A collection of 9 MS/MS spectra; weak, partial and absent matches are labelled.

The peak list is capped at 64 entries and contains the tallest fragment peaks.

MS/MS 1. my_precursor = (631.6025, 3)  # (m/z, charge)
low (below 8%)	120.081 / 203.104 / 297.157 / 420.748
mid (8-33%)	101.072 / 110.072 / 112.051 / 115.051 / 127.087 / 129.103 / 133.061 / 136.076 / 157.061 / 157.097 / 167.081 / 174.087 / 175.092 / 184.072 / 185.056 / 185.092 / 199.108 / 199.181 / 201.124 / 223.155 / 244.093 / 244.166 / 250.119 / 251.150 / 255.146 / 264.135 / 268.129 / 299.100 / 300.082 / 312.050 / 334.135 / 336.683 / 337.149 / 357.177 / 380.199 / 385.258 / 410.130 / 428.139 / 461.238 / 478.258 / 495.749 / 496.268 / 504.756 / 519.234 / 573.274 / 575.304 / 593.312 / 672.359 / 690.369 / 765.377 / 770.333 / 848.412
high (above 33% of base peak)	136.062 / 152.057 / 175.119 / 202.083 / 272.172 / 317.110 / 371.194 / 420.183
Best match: SNDQLLSPTS[Phospho]PPHS[Phospho]PR
Confidence in the match: tentative, 60%
Next best: SNDQLLS[Phospho]PTSPPHS[Phospho]PR [speculative, 15%]; SNDQLLSPT[Phospho]SPPHS[Phospho]PR [speculative, 15%]
Same sequence; the site is what is uncertain.
Peak labels for the first candidate:
175.119  y1+
272.172  y2+
337.149  y5++
770.333  y6+
202.083  b2+
317.110  b3+
255.146  y2-NH3+
478.258  y4-H3PO4+
575.304  y5-H3PO4+
672.359  y6-H3PO4+
336.683  y6-H3PO4++
420.183  y7-H3PO4++
519.234  y9-H3PO4++
184.072  b2-H2O+
185.056  b2-NH3+
299.100  b3-H2O+
300.082  b3-NH3+
428.139  b4-NH3+
174.087  a2+
157.097  SP-CO internal
167.081  SP-H2O internal
185.092  SP internal
199.108  PT internal
201.124  LS internal
244.093  DQ internal
357.177  DQL internal
101.072  Imm-Q
110.072  Imm-H

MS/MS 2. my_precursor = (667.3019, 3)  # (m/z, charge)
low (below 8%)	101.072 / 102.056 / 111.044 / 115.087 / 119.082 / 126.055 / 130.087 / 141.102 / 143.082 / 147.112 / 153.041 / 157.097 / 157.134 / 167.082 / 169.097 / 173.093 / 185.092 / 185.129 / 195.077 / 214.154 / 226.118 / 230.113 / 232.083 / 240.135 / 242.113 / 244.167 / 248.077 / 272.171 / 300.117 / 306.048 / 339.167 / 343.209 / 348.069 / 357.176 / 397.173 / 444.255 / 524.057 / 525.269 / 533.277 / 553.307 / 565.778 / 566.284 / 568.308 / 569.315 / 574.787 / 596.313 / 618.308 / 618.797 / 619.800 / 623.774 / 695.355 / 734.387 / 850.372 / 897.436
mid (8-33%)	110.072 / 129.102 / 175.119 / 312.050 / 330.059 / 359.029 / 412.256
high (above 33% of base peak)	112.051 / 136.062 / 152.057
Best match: TQPSTAPAPPSDPSSS[Phospho]PPAK
Confidence in the match: fair, 65%
Next best: TQPSTAPAPPSDPSS[Phospho]SPPAK [speculative, 20%]
Same sequence; the site is what is uncertain.
Peak labels for the first candidate:
147.112  y1+
412.256  y4+
850.372  y8+
623.774  y12++
230.113  b2+
129.102  y1-H2O+
130.087  y1-NH3+
568.308  y6-H3PO4+
574.787  y12-H3PO4++
397.173  b4-NH3+
101.072  Imm-Q

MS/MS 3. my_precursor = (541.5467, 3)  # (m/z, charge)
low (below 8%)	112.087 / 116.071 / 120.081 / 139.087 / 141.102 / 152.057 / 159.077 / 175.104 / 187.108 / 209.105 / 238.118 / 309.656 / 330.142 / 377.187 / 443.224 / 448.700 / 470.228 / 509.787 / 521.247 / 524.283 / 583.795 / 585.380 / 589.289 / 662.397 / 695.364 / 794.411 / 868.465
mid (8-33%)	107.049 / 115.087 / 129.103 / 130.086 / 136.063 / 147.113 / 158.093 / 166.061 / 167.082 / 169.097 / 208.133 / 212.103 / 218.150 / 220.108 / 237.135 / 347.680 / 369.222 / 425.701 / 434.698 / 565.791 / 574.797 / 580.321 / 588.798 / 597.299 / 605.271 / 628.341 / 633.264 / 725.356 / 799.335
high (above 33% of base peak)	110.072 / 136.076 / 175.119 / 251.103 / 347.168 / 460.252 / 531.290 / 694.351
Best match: DYS[Phospho]REPS[Phospho]PALGDR
Confidence in the match: good, 95%
Error: +0.5 ppm | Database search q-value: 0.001
Peak labels:
175.119  y1+
347.168  y3+
460.252  y4+
531.290  y5+
628.341  y6+
158.093  y1-NH3+
330.142  y3-NH3+
443.224  y4-NH3+
794.411  y8-H3PO4+
633.264  b5-H3PO4+
251.103  a2+
141.102  PA-CO internal
169.097  PA internal
112.087  Imm-R-NH3
136.076  Imm-Y

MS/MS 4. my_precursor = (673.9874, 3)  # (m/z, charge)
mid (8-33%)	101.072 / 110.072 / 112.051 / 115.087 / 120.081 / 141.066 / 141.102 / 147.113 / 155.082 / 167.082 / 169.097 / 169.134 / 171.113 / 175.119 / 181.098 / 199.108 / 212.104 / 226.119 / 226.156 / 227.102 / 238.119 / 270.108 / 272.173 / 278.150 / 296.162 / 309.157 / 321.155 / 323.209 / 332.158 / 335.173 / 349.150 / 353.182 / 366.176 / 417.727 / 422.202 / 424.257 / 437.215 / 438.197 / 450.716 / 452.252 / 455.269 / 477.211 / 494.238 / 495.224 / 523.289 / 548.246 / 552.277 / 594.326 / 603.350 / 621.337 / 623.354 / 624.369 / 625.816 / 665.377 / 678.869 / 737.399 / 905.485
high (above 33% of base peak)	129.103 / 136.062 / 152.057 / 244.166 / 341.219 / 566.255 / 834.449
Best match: [Acetyl]-SAS[Phospho]PAGAPPTGVAPNGPQPPK
Confidence in the match: good, 85%
Next best: [Acetyl]-S[Phospho]ASPAGAPPTGVAPNGPQPPK [speculative, 15%]
Same sequence; the site is what is uncertain.
Error: -2.9 ppm | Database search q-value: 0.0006
Peak labels for the first candidate:
147.113  y1+
244.166  y2+
341.219  y3+
171.113  y3++
623.354  y6+
737.399  y7+
834.449  y8+
417.727  y8++
905.485  y9+
678.869  y14++
129.103  y1-H2O+
226.156  y2-H2O+
323.209  y3-H2O+
452.252  y4-NH3+
621.337  y13-H2O++
270.108  b3-H3PO4+
438.197  b5-H3PO4+
495.224  b6-H3PO4+
566.255  b7-H3PO4+
226.119  PAG internal
278.150  PPT-H2O internal
296.162  PPT internal
353.182  PPTG internal
366.176  PNGP internal
494.238  PNGPQ internal
523.289  PPTGVA internal
101.072  Imm-Q

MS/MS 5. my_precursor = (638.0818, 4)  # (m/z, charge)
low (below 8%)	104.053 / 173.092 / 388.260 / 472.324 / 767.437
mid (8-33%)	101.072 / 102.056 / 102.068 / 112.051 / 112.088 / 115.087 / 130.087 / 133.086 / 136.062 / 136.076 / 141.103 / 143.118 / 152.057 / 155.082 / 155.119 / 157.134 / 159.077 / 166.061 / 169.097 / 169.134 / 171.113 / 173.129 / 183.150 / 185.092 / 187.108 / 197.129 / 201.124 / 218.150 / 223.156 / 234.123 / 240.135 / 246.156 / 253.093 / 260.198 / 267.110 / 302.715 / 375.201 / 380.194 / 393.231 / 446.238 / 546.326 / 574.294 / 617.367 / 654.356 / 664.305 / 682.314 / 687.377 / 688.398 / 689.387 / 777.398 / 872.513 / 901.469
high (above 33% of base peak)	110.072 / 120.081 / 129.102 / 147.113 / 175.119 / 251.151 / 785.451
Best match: LHETGGSIPVHDKIS[Phospho]LPAAGTGALK
Confidence in the match: tentative, 45%
Next best: LHETGGS[Phospho]IPVHDKISLPAAGTGALK [speculative, 35%]; LHET[Phospho]GGSIPVHDKISLPAAGTGALK [speculative, 10%]
Same sequence; the site is what is uncertain.
Peak labels for the first candidate:
147.113  y1+
260.198  y2+
388.260  y4+
546.326  y6+
617.367  y7+
688.398  y8+
785.451  y9+
393.231  y9++
251.151  b2+
380.194  b3+
682.314  b7+
129.102  y1-H2O+
130.087  y1-NH3+
767.437  y9-H2O+
664.305  b7-H2O+
777.398  b8-H2O+
223.156  a2+
240.135  PAA internal
102.056  Imm-E
110.072  Imm-H

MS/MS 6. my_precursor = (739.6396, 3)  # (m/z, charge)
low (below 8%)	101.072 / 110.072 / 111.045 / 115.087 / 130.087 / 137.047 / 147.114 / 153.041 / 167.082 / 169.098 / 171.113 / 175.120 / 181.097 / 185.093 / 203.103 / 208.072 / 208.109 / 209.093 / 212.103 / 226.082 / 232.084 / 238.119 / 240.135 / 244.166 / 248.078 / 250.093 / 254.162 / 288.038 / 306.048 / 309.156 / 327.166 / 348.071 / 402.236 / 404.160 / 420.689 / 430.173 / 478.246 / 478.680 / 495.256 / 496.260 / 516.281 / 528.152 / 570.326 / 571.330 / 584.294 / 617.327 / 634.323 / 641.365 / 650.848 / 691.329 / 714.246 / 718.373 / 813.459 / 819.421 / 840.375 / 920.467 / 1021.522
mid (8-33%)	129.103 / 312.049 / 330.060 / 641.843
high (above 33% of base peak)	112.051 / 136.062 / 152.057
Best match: [Gln->pyro-Glu]-QPS[Phospho]TS[Phospho]PAANGAATTTTTNGPTK
Confidence in the match: tentative, 50%
Next best: [Gln->pyro-Glu]-QPST[Phospho]S[Phospho]PAANGAATTTTTNGPTK [speculative, 30%]; [Gln->pyro-Glu]-QPS[Phospho]T[Phospho]SPAANGAATTTTTNGPTK [speculative, 5%]
Same sequence; the site is what is uncertain.
Peak labels for the first candidate:
147.114  y1+
402.236  y4+
516.281  y5+
617.327  y6+
718.373  y7+
819.421  y8+
920.467  y9+
1021.522  y10+
209.093  b2+
129.103  y1-H2O+
130.087  y1-NH3+
714.246  b7-H3PO4+
181.097  a2+
101.072  Imm-Q

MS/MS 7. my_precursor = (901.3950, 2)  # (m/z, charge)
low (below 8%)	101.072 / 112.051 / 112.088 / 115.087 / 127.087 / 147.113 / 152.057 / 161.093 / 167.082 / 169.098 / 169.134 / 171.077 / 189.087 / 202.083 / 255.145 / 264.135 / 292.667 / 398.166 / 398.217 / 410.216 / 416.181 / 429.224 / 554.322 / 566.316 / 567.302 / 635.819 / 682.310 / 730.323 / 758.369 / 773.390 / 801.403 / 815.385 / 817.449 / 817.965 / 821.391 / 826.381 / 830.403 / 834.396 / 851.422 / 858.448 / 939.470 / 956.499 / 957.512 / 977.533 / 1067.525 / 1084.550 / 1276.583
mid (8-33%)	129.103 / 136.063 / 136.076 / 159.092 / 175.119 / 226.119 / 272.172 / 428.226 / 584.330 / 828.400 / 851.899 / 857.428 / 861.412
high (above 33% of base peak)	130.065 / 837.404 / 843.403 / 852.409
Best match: TSTGSWGAIGSDRPSS[Phospho]R
Confidence in the match: tentative, 55%
Next best: TSTGSWGAIGSDRPS[Phospho]SR [tentative, 40%]
Same sequence; the site is what is uncertain.
Peak labels for the first candidate:
175.119  y1+
682.310  y5+
189.087  b2+
861.412  b9+
1276.583  b13+
428.226  y4-H3PO4+
584.330  y5-H3PO4+
956.499  y9-H3PO4+
1084.550  y11-H3PO4+
635.819  y12-H3PO4++
758.369  y15-H3PO4++
171.077  b2-H2O+
416.181  b5-H2O+
730.323  b8-H2O+
843.403  b9-H2O+
161.093  a2+
852.409  precursor-H3PO4++
112.088  Imm-R-NH3
159.092  Imm-W

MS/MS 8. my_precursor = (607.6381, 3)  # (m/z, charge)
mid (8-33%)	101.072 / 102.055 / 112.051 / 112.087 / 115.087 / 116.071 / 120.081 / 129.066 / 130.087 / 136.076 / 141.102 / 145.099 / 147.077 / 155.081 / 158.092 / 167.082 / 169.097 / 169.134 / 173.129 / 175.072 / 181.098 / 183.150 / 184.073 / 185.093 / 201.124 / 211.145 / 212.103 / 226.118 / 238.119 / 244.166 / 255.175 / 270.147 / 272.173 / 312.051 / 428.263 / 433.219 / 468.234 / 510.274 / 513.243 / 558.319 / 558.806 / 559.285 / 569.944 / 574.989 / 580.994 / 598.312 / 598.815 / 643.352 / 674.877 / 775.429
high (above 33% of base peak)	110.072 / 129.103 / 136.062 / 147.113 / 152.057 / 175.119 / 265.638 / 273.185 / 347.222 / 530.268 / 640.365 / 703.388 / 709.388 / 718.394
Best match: SSISS[Phospho]PIRGGGVLPGNSR
Confidence in the match: good, 90%
Error: -0.9 ppm
Peak labels:
175.119  y1+
433.219  y4+
530.268  y5+
265.638  y5++
643.352  y6+
640.365  y13++
175.072  b2+
158.092  y1-NH3+
513.243  y5-NH3+
674.877  y14-H3PO4++
718.394  y15-H3PO4++
270.147  b3-H2O+
147.077  a2+
112.087  Imm-R-NH3

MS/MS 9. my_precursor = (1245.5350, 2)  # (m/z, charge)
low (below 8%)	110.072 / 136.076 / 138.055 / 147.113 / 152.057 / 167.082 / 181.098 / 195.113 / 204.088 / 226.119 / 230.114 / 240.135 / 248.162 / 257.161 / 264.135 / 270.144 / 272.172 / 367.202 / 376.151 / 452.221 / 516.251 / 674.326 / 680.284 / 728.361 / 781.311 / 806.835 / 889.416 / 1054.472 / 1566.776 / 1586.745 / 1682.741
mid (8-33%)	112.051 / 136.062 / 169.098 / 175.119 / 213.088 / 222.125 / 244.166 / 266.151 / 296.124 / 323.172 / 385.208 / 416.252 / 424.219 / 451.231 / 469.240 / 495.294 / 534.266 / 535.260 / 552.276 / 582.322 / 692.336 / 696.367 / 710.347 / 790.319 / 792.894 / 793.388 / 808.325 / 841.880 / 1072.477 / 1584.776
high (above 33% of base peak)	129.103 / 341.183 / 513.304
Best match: AST[Phospho]PDKQPPSSFMLENS[Phospho]PPATK
Confidence in the match: tentative, 55%
Next best: AS[Phospho]TPDKQPPSSFMLENS[Phospho]PPATK [speculative, 35%]
Same sequence; the site is what is uncertain.
Peak labels for the first candidate:
147.113  y1+
248.162  y2+
416.252  y4+
513.304  y5+
1682.741  y15+
841.880  y15++
808.325  b7+
129.103  y1-H2O+
495.294  y5-H2O+
582.322  y6-H3PO4+
696.367  y7-H3PO4+
1584.776  y15-H3PO4+
792.894  y15-H3PO4++
710.347  b7-H3PO4+
790.319  b7-H2O+
266.151  PPA internal
270.144  PAT internal
323.172  QPP internal
341.183  PDK internal
469.240  PDKQ internal

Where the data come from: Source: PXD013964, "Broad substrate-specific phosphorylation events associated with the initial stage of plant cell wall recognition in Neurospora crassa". Origin (species): Neurospora crassa. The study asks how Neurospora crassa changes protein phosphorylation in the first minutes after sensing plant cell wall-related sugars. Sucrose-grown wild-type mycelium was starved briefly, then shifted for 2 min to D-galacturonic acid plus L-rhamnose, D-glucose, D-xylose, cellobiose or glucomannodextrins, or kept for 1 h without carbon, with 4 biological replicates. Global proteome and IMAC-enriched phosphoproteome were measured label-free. The digestion used trypsin. Data acquired on Q Exactive.